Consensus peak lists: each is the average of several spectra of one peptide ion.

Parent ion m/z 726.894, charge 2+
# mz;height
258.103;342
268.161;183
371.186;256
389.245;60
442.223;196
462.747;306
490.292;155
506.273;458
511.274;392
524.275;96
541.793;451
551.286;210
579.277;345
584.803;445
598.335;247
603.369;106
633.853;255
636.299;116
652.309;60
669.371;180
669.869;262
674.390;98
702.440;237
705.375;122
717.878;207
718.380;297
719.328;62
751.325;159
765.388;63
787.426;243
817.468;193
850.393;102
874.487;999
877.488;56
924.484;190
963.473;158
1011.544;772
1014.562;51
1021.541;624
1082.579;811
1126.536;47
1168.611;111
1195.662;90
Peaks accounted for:
389.245 y3
490.292 y4
603.369 y5
702.440 y6
817.468 y7
874.487 y8
1011.544 y9
506.273 y9++
1082.579 y10
541.793 y10++
1195.662 y11
598.335 y11++
633.853 y12++
669.371 y13++
258.103 b3
371.186 b4
442.223 b5
579.277 b6
636.299 b7
751.325 b8
850.393 b9
963.473 b10
551.286 a6
717.878 p-H2O++
669.869 y13++ M+1
718.380 p-H2O++ M+1
ID: DAAIAHGDVLTTIR [secure]
Formula: C62H105N19O21; Calculated monoisotopic mass: 1451.7732 Da; Share of listed intensity explained: 71%; Bonds covered: 11 of 13; Residues the ladder does not order: T12-R14

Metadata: Species sampled: Zea mays. How were the ions fragmented? By CID.